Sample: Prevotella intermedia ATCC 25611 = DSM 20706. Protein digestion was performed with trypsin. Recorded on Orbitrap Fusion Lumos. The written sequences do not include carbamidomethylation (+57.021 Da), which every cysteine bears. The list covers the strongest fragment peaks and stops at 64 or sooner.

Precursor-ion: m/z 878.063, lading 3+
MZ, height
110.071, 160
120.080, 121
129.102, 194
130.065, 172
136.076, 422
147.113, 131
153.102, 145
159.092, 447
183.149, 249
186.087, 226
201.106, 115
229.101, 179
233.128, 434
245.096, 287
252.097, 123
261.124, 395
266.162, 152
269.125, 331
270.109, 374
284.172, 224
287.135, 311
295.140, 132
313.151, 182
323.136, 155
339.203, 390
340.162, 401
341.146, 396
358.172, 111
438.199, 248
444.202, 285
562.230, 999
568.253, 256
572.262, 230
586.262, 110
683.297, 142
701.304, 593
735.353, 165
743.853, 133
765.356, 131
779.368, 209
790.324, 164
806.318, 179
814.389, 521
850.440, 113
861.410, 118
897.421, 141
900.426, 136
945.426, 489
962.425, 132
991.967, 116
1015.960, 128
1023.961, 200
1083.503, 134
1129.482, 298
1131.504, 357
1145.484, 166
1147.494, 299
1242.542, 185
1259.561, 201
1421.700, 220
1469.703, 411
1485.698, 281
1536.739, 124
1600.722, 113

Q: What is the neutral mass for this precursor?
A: Evaluating 3 × (m/z − 1.00728) gives 2631.167 Da.

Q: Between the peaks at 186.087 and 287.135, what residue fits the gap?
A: The gap is 101.048, which matches threonine (T), residue mass 101.048.

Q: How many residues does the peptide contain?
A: The peptide is 21 residues long.

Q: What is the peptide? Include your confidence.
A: QGTAPM[Oxidation]PYWDPLQWMIEQCHK (prob. 0.90) or QGTAPMPYW[Oxidation]DPLQWMIEQCHK (prob. 0.05)

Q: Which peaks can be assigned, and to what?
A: 110.071 (immonium H) | 129.102 (y1-H2O) | 136.076 (immonium Y) | 147.113 (y1) | 159.092 (immonium W) | 186.087 (b2) | 233.128 (internal PY-CO) | 245.096 (internal PM[Oxidation]) | 261.124 (internal PY) | 266.162 (y2-H2O) | 269.125 (b3-H2O) | 270.109 (b3-NH3) | 284.172 (y2) | 287.135 (b3) | 339.203 (internal PLQ) | 340.162 (b4-H2O) | 341.146 (b4-NH3) | 358.172 (b4) | 438.199 (b5-NH3) | 444.202 (y3) | 562.230 (internal PYWD) | 572.262 (y4) | 683.297 (y5-H2O) | 701.304 (y5) | 735.353 (y11++) | 806.318 (internal PM[Oxidation]PYWD) | 814.389 (y6) | 945.426 (y7) | 1015.960 (y15++) | 1131.504 (y8) | 1259.561 (y9) | 1469.703 (y11)

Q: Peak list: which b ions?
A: b2, b3 and b4.